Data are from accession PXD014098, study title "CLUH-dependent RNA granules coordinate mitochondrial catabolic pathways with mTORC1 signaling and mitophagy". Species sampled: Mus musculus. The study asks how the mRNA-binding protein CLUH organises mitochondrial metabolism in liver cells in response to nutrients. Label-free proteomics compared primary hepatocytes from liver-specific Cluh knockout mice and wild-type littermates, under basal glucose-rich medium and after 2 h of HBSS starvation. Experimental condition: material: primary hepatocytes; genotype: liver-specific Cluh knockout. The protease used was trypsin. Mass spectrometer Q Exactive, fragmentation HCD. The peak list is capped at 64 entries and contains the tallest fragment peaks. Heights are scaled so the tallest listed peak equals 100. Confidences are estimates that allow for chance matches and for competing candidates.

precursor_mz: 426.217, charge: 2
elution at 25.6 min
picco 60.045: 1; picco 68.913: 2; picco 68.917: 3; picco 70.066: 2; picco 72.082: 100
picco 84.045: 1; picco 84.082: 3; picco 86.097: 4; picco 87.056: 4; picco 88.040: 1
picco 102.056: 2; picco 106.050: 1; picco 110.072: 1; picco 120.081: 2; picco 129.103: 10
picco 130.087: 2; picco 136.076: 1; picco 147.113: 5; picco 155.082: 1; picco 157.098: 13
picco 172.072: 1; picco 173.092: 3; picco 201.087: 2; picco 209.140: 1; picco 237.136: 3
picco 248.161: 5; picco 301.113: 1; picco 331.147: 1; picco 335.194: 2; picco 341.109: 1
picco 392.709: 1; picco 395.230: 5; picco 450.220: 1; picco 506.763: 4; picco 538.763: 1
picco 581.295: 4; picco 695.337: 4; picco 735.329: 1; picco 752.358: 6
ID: VGNGEFTK - firm, 99%
Mods: none | Elemental formula: C37H58N10O13 | Intensity explained: 82% | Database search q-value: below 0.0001 | Protein: Lathosterol oxidase (Sc5d, O88822) | Location: 290-297 | Species: Mus musculus | Observed mass: 850.419 Da
Peak identities: 147.113 [y1], 248.161 [y2], 395.230 [y3], 581.295 [y5], 695.337 [y6], 752.358 [y7], 157.098 [b2], 130.087 [y1-NH3], 735.329 [y7-NH3], 129.103 [a2], 172.072 [internal-GN], 301.113 [internal-NGE], 72.082 [imm V], 84.045 [imm E-H2O], 84.082 [imm K-NH3], 87.056 [imm N], 102.056 [imm E], 120.081 [imm F]